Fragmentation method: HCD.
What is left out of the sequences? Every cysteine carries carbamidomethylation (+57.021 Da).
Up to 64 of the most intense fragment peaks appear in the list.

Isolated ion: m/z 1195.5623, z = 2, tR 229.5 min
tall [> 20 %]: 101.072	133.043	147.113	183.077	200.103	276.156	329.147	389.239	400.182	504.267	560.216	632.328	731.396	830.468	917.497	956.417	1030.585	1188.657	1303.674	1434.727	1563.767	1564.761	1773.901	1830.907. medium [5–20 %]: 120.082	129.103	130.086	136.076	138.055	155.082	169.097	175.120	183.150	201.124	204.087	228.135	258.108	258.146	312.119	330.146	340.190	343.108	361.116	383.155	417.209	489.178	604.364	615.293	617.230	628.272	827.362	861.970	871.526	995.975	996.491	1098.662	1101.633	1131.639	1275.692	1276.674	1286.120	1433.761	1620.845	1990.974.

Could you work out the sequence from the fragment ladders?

With a charge of 2+, the precursor at m/z 1195.5623 amounts to 2389.110 Da as a neutral molecule.

y ladder from the C-terminus, baseline water + proton = 19.018:
y1 147.113: +128.095 = K
y2 276.156: +129.043 = E
y3 389.239: +113.083 = L/I
y4 504.267: +115.028 = tentatively D
y5 632.328: +128.061 = Q
y6 731.396: +99.068 = V
y7 830.468: +99.072 = V
y8 917.497: +87.029 = S
y9 1030.585: +113.088 = L/I
y10 1101.633: +71.048 = A
y11 1188.657: +87.024 = S
y12 1303.674: +115.017 = D
y13 1434.727: +131.053 = M
y14 1563.767: +129.040 = E
y16 1773.901: +210.134 = possibly L/I + P
y17 1830.907: +57.006 = G
From the last y ion up to MH+: 559.21 = a gap, not read here

From a start of one proton (1.007), the b ions read from the N-terminal end:
b2 200.103: +199.096 = possibly A + Q
b3 329.147: +129.044 = E
b4 400.182: +71.035 = A
b5 560.216: +160.034 = C(+57.02)
b6 617.230: +57.014 = G
b8 827.362: +210.132 = possibly L/I + P
b9 956.417: +129.055 = E

These singly charged ions give only part of the sequence: {199.096}EACG{210.132}EMDSALSVVQ{115.028}LEK. Each L may be isoleucine.

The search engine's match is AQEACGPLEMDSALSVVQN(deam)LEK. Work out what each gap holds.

The gap of 199.096 is AQ, calculated 199.096.
The gap of 210.132 is PL, calculated 210.137.
The gap of 115.028 is N(deam), calculated 115.027.
Whole peptide: calculated 2389.114 Da, measured 2389.110.

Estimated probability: 0.99
Peak labels: y1 147.113; y2 276.156; y3 389.239; y4 504.267; y5 632.328; y6 731.396; y7 830.468; y8 917.497; y9 1030.585; y10 1101.633; y11 1188.657; y12 1303.674; y13 1434.727; y14 1563.767; y16 1773.901; y17 1830.907; y18 1990.974; y18²⁺ 995.975; b2 200.103; b3 329.147; b4 400.182; b5 560.216; b6 617.230; b8 827.362; b9 956.417; y1-H2O 129.103; y1-NH3 130.086; y2-H2O 258.146; y5-NH3 615.293; b2-NH3 183.077; b3-NH3 312.119; b4-NH3 383.155; GP internal 155.082; LS internal 201.124; VQ internal 228.135; QE internal 258.108; PLE internal 340.190; EAC-H2O internal 343.108; EAC internal 361.116; QEAC internal 489.178; imm. Q 101.072; imm. C(cam) 133.043; y14 isotope 1564.761